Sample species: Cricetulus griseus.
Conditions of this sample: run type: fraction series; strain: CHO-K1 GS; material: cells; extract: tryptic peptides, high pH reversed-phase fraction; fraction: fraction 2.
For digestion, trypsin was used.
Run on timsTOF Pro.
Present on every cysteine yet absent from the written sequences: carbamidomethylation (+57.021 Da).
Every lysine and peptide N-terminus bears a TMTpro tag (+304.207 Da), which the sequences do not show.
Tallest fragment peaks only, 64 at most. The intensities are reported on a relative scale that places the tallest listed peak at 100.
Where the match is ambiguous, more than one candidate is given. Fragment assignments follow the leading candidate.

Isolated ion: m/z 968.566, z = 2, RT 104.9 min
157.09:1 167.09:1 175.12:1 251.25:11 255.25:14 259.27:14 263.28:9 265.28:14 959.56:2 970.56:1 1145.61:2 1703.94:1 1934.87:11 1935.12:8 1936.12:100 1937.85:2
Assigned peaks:
b8	1145.61
parent-H2O 2+	959.56
parent	1936.12
Possible sequences: {"TPSSEPELIQVK": "low"}